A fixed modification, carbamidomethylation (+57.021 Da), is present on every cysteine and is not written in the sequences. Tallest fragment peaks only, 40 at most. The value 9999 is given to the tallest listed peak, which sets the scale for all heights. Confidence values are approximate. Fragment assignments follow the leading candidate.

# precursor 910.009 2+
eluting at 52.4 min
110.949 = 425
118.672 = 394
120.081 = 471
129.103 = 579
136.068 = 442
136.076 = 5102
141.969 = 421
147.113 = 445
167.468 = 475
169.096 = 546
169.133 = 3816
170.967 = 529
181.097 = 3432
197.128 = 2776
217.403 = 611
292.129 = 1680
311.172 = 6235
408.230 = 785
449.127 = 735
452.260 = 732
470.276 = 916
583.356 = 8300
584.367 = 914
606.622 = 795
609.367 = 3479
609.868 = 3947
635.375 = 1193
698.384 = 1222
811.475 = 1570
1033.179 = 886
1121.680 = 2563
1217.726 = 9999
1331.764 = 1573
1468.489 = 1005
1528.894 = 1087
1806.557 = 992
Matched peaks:
470.276: y4+
583.356: y5+
698.384: y6+
811.475: y7+
1217.726: y11+
609.367: y11++
1331.764: y12+
292.129: b2+
452.260: y4-H2O+
169.133: int. PV-CO
197.128: int. PV
311.172: int. PVN
635.375: int. PPIVID
136.076: imm. Y
609.868: y11++ isotope
Possible sequences:
#1 YQPVNPPIVIDLPTPR (high, 90%)
Modifications: none
Elemental formula: C85H135N21O23
Calculated monoisotopic mass: 1818.0040 Da
Organism: Homo sapiens
Order not shown by the fragments: Y1-Q2, P3-V4, P6-V9, P13-R16

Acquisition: Organism(s): Homo sapiens. Spectra were acquired by HCD fragmentation.